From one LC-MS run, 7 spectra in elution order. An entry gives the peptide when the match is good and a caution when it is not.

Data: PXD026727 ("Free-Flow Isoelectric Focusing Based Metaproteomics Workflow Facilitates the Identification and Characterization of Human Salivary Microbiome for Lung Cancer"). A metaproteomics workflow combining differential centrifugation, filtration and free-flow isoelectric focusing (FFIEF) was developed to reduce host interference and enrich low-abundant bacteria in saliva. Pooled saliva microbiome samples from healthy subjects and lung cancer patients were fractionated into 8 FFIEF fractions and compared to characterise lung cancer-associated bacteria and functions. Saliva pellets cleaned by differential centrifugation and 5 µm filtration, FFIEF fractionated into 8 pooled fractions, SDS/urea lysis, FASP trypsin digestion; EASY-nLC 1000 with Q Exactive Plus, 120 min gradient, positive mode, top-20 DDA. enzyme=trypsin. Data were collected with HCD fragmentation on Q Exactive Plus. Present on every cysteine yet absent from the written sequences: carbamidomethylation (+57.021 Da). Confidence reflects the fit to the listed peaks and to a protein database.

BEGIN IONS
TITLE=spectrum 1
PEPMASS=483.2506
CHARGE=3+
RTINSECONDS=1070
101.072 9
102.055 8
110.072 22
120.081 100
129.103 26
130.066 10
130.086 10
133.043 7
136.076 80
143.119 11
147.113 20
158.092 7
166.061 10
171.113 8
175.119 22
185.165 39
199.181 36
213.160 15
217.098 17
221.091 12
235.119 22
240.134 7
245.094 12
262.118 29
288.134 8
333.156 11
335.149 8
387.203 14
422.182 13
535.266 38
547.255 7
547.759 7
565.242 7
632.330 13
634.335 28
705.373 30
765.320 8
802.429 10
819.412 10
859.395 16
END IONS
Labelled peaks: 175.12 is y1, 859.40 is y6, 547.26 is y8²⁺, 158.09 is y1-NH3, 387.20 is y3-NH3, 199.18 is a2, 101.07 is Q immonium, 102.06 is E immonium, 110.07 is H immonium, 136.08 is Y immonium, 547.76 is y8²⁺ 13C
Likeliest peptide: LIGAPHYYEQTR
Conf.: probable
PTMs: none
Explained intensity: 30%
Neutral mass: 1446.730 Da
Residues the ladder does not order: L1-A4, P5-H6, Y7-T11

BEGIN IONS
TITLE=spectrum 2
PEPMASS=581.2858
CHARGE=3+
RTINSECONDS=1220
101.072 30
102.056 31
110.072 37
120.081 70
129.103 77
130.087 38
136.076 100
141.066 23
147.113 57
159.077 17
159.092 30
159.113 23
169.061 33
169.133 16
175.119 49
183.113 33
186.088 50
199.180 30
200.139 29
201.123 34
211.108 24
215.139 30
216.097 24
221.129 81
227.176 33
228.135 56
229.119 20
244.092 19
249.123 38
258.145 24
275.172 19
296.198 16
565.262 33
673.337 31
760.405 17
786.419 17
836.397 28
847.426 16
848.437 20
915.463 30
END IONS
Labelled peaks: 175.12 is y1, 836.40 is y7, 228.14 is b2, 211.11 is b2-NH3, 200.14 is a2, 102.06 is E immonium, 110.07 is H immonium, 136.08 is Y immonium
Likeliest peptide: LNIENPSHADTYNPR with an M+1 precursor
Conf.: uncertain
Neutral mass: 1740.836 Da (M+1 peak)

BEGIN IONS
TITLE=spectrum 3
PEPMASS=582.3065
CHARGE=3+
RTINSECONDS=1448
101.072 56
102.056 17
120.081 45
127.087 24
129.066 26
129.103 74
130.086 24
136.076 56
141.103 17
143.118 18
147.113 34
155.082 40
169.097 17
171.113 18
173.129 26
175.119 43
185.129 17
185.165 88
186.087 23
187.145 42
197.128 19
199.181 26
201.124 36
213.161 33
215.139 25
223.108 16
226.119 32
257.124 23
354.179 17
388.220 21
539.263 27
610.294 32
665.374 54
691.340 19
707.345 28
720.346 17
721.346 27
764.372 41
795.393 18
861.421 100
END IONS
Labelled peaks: 175.12 is y1, 539.26 is y4, 610.29 is y5, 707.35 is y6, 354.18 is y6²⁺, 764.37 is y7, 861.42 is y8, 213.16 is b2, 185.17 is a2, 226.12 is int(GPA), 101.07 is Q immonium, 136.08 is Y immonium
Likeliest peptide: VISNQQITPGPAYSNR
Conf.: probable
PTMs: none
Explained intensity: 42%
Neutral mass: 1743.898 Da
Residues the ladder does not order: V1-I2, S3-T8, Y13-N15

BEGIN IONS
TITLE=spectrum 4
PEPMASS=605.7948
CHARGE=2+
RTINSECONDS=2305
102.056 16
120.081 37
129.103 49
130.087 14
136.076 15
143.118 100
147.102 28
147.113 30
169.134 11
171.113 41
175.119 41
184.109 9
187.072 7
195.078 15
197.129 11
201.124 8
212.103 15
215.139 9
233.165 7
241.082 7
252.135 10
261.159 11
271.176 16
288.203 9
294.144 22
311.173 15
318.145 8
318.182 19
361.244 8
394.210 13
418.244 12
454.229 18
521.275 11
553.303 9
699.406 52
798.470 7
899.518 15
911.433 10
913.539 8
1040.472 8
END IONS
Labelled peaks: 147.11 is y1, 361.24 is y3, 521.28 is y4, 911.43 is y7, 1040.47 is y8, 171.11 is b2, 129.10 is y1-H2O, 130.09 is y1-NH3, 143.12 is a2, 102.06 is E immonium, 120.08 is F immonium
Likeliest peptide: GLEENFCTIK
Conf.: secure
PTMs: only the fixed ones
Explained intensity: 43%
Neutral mass: 1209.575 Da
Residues the ladder does not order: G1-L2, E4-F6, T8-I9

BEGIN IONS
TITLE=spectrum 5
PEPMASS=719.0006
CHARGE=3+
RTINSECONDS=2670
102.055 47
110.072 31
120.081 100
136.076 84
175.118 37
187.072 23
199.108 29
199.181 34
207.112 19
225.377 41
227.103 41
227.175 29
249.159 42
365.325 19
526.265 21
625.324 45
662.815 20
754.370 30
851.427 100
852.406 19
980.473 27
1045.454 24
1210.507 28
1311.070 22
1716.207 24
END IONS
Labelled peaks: 175.12 is y1, 526.27 is y4, 625.32 is y5, 754.37 is y6, 851.43 is y7, 980.47 is y8, 1045.45 is b10, 249.16 is a2, 187.07 is int(GE), 199.11 is int(EP-CO), 227.10 is int(EP), 102.06 is E immonium, 110.07 is H immonium, 136.08 is Y immonium
Likeliest peptide: IYEAHVGMSGEEPEVSTYR with an M+1 precursor
Conf.: probable
PTMs: none
Explained intensity: 62%
Neutral mass: 2153.980 Da (M+1 peak)
Residues the ladder does not order: I1-G10, S16-Y18

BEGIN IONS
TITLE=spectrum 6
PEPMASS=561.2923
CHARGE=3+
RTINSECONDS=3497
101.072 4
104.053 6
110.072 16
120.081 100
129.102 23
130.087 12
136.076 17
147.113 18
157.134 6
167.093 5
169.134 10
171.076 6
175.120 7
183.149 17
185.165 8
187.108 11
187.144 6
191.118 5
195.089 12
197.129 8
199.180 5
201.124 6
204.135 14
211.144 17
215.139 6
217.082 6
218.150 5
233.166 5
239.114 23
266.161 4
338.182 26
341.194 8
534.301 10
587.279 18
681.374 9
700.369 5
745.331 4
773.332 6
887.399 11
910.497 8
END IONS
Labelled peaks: 147.11 is y1, 341.19 is y3, 887.40 is y8, 239.11 is b2, 338.18 is b3, 534.30 is b5, 681.37 is b6, 129.10 is y1-H2O, 130.09 is y1-NH3, 266.16 is y2-H2O, 167.09 is int(GH-CO), 169.13 is int(VP-CO), 195.09 is int(GH), 197.13 is int(VP), 201.12 is int(IS), 104.05 is M immonium, 110.07 is H immonium, 120.08 is F immonium
Likeliest peptide: THVPVFISDNMVGHK with an M+1 precursor
Conf.: secure
PTMs: none
Explained intensity: 62%
Neutral mass: 1680.855 Da (M+1 peak)
Residues the ladder does not order: T1-H2, P4-V5, S8-V12, G13-H14

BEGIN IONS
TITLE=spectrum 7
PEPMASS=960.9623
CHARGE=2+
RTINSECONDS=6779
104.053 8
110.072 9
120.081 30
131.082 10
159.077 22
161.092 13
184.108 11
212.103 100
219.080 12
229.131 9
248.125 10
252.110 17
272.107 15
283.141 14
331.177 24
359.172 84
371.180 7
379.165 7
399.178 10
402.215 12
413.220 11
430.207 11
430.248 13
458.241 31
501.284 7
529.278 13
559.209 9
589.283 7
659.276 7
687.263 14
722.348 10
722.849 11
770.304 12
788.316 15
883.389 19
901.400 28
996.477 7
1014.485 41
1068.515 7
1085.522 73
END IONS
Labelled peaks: 161.09 is y2, 248.13 is y3, 379.17 is y4, 252.11 is b3, 399.18 is b4, 559.21 is b5, 687.26 is b7, 788.32 is b8, 901.40 is b9, 1014.49 is b10, 1085.52 is b11, 722.35 is b14²⁺, 770.30 is b8-H2O, 883.39 is b9-H2O, 996.48 is b10-H2O, 371.18 is a4, 659.28 is a7, 131.08 is int(SA-CO), 159.08 is int(SA), 184.11 is int(PN-CO), 212.10 is int(PN), 219.08 is int(MS), 283.14 is int(APN), 359.17 is int(PNF), 430.21 is int(APNF), 458.24 is int(PNFV), 589.28 is int(PNFVM), 104.05 is M immonium, 110.07 is H immonium, 120.08 is F immonium, 722.85 is b14²⁺ 13C
Likeliest peptide: GGHFCGATLIAPNFVMSAA
Conf.: secure
PTMs: only the fixed ones
Explained intensity: 86%
Neutral mass: 1919.910 Da
Residues the ladder does not order: G1-H3, G6-A7, P12-F14